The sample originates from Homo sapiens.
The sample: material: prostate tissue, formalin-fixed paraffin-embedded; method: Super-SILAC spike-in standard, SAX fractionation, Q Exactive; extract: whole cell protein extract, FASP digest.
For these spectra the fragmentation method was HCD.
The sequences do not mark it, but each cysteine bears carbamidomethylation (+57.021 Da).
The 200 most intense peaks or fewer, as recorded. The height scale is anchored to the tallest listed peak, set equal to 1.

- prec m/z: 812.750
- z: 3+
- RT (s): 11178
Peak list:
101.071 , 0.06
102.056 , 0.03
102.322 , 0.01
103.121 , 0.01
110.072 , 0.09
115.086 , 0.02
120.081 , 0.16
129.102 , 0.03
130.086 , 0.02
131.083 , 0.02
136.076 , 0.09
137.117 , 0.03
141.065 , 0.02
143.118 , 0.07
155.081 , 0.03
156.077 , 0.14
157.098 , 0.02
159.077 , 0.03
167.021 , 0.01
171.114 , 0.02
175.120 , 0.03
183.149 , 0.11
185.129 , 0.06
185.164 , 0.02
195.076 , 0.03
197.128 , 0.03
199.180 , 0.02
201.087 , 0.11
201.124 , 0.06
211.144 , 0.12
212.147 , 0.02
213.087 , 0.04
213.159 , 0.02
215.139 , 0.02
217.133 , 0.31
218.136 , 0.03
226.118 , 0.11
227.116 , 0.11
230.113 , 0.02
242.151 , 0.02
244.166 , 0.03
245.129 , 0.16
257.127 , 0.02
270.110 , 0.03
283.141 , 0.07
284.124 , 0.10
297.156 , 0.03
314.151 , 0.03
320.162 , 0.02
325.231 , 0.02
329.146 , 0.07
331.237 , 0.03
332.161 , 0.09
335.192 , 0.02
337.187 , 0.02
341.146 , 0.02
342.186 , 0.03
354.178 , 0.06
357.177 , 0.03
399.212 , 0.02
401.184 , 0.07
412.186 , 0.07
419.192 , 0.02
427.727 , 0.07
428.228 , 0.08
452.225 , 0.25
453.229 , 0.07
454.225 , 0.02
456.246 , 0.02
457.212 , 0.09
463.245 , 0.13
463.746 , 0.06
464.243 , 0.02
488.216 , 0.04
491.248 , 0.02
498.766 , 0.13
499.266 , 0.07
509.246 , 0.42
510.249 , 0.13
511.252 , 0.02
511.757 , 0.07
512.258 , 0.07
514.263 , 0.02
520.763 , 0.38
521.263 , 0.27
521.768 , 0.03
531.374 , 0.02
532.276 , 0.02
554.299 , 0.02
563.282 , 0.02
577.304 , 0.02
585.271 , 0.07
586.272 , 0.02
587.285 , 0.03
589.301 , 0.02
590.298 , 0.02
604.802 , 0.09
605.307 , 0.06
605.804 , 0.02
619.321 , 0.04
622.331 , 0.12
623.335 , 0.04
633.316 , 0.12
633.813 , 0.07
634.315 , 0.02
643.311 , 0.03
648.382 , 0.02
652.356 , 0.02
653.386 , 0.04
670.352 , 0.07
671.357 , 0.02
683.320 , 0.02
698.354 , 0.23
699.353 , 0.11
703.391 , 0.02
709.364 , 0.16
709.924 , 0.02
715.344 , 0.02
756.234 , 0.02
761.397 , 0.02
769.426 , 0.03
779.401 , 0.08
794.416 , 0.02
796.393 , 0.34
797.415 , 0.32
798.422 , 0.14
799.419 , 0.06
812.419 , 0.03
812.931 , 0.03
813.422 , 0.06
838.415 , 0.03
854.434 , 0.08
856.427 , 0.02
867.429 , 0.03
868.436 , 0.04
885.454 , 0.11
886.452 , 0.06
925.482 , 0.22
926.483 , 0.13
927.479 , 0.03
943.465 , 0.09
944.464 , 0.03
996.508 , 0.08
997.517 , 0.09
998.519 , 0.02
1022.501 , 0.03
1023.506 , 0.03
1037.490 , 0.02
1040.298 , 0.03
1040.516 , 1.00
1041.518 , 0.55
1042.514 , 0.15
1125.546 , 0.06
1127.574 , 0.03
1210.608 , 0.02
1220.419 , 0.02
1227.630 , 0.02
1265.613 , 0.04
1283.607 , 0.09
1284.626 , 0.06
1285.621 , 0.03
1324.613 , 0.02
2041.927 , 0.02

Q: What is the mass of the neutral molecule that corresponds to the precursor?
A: It comes to 2435.228 Da, via (m/z − 1.00728) × 3.

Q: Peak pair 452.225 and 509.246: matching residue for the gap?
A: A gap of 57.021 fits glycine (G), residue mass 57.021.

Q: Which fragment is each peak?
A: Q immonium at 101.071; E immonium at 102.056; H immonium at 110.072; F immonium at 120.081; int. VG-CO at 129.102; int. TG-CO at 131.083; int. TG-H2O at 141.065; int. GI-CO at 143.118; int. GP at 155.081; y1+ at 156.077; int. VG at 157.098; int. TG at 159.077; int. GI at 171.114; a2+ at 183.149; int. LV-CO at 185.164; int. AE at 201.087; int. SL at 201.124; b2+ at 211.144; b2+ iso1 at 212.147; int. LV at 213.159; int. PF-CO at 217.133; int. PF-CO iso1 at 218.136; int. PQ at 226.118; y2+ at 227.116; int. QL at 242.151; int. PF at 245.129; int. GPQ at 283.141; int. PQA at 297.156; int. PFS-H2O at 314.151; int. GAAE at 329.146; int. PFS at 332.161; b3+ at 342.186; int. GPQA at 354.178; int. DQL at 357.177; int. PFSS at 419.192; y4+ at 452.225; y4+ iso1 at 453.229; int. DQLV at 456.246; b4+ at 457.212; int. IMDQ at 488.216; y5+ at 509.246; y5+ iso1 at 510.249; y5+ iso2 at 511.252; y10-H2O++ at 511.757; y10-H2O++ iso1 at 512.258; y10++ at 520.763; y10++ iso1 at 521.263; y10++ iso2 at 521.768; int. PFSSL at 532.276; y11++ at 577.304; b5+ at 585.271; b5+ iso1 at 586.272; int. PFSSLG at 589.301; y6+ at 622.331; y6+ iso1 at 623.335; b6+ at 698.354; b6+ iso1 at 699.353; y7+ at 709.364; a7+ at 769.426; y8+ at 796.393; b7+ at 797.415; b7+ iso1 at 798.422; b7+ iso2 at 799.419; b9+ at 925.482; b9+ iso1 at 926.483; b9+ iso2 at 927.479; y9+ at 943.465; y9+ iso1 at 944.464; y10-H2O+ at 1022.501; y10-H2O+ iso1 at 1023.506; y10+ at 1040.516; y10+ iso1 at 1041.518; y10+ iso2 at 1042.514; b13-H2O+ at 1265.613

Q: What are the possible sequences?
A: PIMDQLVGAAETGIPFSSLGPQAH
Confidence: 0.99
Also possible: none close

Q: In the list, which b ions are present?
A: b2, b3, b4, b5, b6, b7 and b9.

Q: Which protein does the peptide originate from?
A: T-box transcription factor TBX3 (TBX3, O15119), residues 63 to 86.

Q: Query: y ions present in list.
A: y1, y2, y4, y5, y6, y7, y8, y9, y10 and y11.